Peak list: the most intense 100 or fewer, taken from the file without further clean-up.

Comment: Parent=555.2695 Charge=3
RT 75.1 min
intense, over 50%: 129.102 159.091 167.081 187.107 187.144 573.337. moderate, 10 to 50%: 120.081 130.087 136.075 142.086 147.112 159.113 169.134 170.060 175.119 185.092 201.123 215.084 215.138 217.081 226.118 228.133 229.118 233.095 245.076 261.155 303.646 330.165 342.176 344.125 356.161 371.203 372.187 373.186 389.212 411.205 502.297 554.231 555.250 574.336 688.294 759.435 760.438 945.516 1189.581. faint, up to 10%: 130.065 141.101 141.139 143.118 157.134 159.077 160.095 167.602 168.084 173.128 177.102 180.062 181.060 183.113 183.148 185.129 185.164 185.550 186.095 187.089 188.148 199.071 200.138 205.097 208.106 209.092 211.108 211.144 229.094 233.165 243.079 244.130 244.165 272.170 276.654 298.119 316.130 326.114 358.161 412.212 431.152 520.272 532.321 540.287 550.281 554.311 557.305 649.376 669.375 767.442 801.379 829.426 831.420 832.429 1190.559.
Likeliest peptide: EMTLDEWK(+58.01)AIQNK
Probability: 75%
Not ruled out: something else (25%)
Neutral mass: 1662.787 Da
Annotated peaks: y1-H2O (129.102); y1-NH3 (130.087); y1 (147.112); immonium W (159.091); immonium W isotope (160.095); a2 (233.095); b2-H2O (243.079); y2-NH3 (244.130); y2 (261.155); int. TLD (330.165); b3-H2O (344.125); int. LDE (358.161); y3-H2O (371.203); y3-NH3 (372.187); y3 (389.212); int. DEW (431.152); y4 (502.297); int. WK(+58.01)AI (557.305); y5 (573.337); y5 isotope (574.336); y6 (759.435); y6 isotope (760.438); y7 (945.516); y9 (1189.581)

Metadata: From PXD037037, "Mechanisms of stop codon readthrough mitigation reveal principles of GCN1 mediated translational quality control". Species listed for the study: Caenorhabditis elegans and Homo sapiens. The proteins had been digested by trypsin. Run on Q Exactive HF, fragmented with HCD.